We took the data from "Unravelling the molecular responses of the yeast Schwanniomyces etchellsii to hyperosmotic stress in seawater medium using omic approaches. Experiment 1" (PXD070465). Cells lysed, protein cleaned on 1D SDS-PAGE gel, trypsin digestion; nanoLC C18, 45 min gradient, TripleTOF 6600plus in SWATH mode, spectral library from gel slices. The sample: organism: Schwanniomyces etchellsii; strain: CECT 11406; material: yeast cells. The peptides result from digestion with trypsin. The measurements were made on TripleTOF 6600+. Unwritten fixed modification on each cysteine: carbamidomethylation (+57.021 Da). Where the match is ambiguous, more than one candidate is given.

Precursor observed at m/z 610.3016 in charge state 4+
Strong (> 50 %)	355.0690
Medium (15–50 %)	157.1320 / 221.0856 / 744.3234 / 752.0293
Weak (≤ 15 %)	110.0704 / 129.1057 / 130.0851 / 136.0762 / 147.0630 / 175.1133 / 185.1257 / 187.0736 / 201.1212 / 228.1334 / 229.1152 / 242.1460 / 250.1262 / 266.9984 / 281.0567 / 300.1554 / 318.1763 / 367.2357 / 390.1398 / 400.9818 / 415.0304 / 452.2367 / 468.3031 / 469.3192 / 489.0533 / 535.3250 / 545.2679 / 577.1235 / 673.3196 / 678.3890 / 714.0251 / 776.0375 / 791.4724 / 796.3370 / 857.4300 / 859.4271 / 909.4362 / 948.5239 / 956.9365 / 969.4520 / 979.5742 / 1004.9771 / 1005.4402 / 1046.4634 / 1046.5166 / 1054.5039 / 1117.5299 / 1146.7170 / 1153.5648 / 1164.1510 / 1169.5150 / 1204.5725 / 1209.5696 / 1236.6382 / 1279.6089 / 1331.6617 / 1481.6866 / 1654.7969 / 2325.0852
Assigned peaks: {"imm(H)": 110.0704, "y1-NH3": 130.0851, "a2": 157.1320, "b2": 185.1257, "b3": 300.1554, "y3": 318.1763, "b8-H2O²⁺": 452.2367, "b10-H2O²⁺": 545.2679, "y20³⁺": 752.0293, "y7": 796.3370, "y8": 909.4362, "y17²⁺": 956.9365, "y18-NH3²⁺": 1004.9771, "y10": 1117.5299, "y12": 1331.6617, "y15": 1654.7969, "y21": 2325.0852}
Putative peptide: LADLIEEHADTLAHIDTFDNGK - 0.90
Modified residues: none; Chemical formula: C106H164N28O38; Calculated monoisotopic mass: 2437.1761 Da; Precursor error: +0.5 ppm; Matched intensity: 27%; Neutral mass: 2437.177 Da; Order not shown by the fragments: H8-D10, T11-L12, A13-H14, D16-D19, N20-K22